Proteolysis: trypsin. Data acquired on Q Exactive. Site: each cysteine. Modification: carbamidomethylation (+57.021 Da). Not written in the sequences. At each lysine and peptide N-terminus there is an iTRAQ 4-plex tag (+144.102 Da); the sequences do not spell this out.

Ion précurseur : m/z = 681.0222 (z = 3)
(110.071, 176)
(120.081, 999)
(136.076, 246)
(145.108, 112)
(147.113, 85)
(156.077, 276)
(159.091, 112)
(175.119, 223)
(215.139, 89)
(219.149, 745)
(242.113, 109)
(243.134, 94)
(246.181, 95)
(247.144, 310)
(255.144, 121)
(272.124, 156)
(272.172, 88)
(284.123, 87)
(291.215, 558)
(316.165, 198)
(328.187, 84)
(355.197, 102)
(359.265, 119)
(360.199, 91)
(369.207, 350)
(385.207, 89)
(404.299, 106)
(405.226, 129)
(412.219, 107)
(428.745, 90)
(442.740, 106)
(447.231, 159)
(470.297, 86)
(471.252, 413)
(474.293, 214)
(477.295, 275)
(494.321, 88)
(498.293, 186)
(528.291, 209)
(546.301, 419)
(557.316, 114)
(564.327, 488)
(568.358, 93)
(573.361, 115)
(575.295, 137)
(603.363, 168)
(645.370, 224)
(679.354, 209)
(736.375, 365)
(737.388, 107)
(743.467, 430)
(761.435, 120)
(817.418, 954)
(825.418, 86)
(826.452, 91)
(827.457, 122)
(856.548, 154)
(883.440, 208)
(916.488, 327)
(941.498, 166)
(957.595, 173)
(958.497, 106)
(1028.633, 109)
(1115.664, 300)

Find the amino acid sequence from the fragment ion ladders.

The 3+ precursor at m/z 681.0222 corresponds to a neutral mass of 2040.045 Da.

The y ions, taken from the C-terminus, build up from water plus a proton (19.018):
y1 291.215: +272.197 = K(+144.10)
y2 477.295: +186.080 = W
y3 564.327: +87.032 = S
y4 679.354: +115.027 = possibly D
y5 736.375: +57.021 = G
y6 883.440: +147.065 = F
From the final y ion to the whole peptide (MH+): 1157.61 = residues left unassigned

The b series is read from the N-terminus and starts from a proton (1.007):
b2 360.199: +359.192 = maybe N + T, or Q + S, after taking off the terminal +144.10; order not shown
b3 447.231: +87.032 = S
b4 546.301: +99.070 = V
b5 645.370: +99.069 = V
b7 817.418: +172.048 = maybe D + G; order not shown
b8 916.488: +99.070 = V

b 916.488 plus y 883.440 differs from the neutral mass plus two protons by 242.13 = maybe E + L/I; order not shown

Combined: <gap 359.192>SVV<gap 172.048>V<gap 242.13>FG<gap 115.027>SWK. These steps give only the mass of each gap.

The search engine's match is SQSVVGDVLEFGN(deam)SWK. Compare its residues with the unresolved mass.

Gap 359.192 -> (itraq4)-SQ (359.193)
Gap 172.048 -> GD (172.048)
Gap 242.13 -> LE (242.127)
Gap 115.027 -> N(deam) (115.027)
The whole peptide comes to 2040.041 Da, against 2040.045 measured.

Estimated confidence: firm
Assignments:
ion	m/z
immonium F	120.081
cleaved tag	145.108
immonium W	159.091
int. LE-CO	215.139
int. LE	243.134
int. VGD	272.124
y1	291.215
int. DVL	328.187
b2	360.199
int. GDVL	385.207
b3	447.231
y2	477.295
b4-H2O	528.291
b4	546.301
y3	564.327
b5	645.370
y4	679.354
y5	736.375
b7	817.418
y6	883.440
b8	916.488